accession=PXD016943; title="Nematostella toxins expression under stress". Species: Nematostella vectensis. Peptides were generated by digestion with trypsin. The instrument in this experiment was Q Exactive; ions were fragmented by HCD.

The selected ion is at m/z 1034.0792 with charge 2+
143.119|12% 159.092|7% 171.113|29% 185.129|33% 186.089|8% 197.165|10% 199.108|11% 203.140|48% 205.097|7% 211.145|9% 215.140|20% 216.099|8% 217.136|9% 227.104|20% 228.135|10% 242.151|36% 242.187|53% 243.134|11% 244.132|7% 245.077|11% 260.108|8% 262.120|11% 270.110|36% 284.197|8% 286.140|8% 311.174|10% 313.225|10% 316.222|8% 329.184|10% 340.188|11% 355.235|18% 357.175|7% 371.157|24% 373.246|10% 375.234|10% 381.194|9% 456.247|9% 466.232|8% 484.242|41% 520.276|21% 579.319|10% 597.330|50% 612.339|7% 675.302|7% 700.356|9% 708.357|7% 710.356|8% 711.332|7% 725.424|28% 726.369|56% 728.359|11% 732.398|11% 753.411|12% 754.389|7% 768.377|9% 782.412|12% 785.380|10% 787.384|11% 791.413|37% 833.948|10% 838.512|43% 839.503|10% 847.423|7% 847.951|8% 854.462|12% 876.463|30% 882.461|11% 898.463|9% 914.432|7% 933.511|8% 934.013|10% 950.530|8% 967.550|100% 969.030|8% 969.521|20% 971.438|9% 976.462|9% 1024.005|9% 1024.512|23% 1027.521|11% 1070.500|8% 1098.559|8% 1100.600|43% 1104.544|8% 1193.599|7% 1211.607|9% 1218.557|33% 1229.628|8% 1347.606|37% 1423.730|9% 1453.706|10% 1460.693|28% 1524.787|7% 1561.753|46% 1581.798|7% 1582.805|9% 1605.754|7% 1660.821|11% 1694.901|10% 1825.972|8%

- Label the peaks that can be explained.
  203.14 (y2); 316.22 (y3); 373.25 (y4); 1100.60 (y12); 1229.63 (y13); 1825.97 (y19); 242.19 (b2); 612.34 (b6); 725.42 (b7); 838.51 (b8); 967.55 (b9); 1423.73 (b14); 1524.79 (b15); 1581.80 (b16); 791.41 (b16++); 1694.90 (b17); 847.95 (b17++); 876.46 (b18++); 185.13 (y2-H2O); 355.24 (y4-H2O); 1211.61 (y13-H2O); 969.03 (y20-NH3++); 950.53 (b9-NH3); 754.39 (b15-NH3++); 782.41 (b16-H2O++); 228.14 (internal-GIG); 242.15 (internal-GLA); 270.11 (internal-PGD); 284.20 (internal-IGL); 286.14 (internal-PTS); 329.18 (internal-TGIG); 340.19 (internal-IEP); 371.16 (internal-PGDT); 484.24 (internal-PGDTL); 597.33 (internal-PGDTLI); 1582.81 (b16 iso1)

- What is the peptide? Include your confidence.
  LKPGDTLIEPTSGNTGIGLAL [secure]

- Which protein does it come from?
  Cystathionine beta-synthase (NEMVEDRAFT_v1g204029, A7RYI9), residues 118 to 138.

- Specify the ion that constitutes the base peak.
  That's b9 at m/z 967.550, in other words the first 9 residues (LKPGDTLIE), charge 1+.

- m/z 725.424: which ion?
  For m/z 725.424, the assignment is b7: the first 7 residues (LKPGDTL), charge 1+.

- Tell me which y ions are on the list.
  y2, y3, y4, y12, y13 and y19.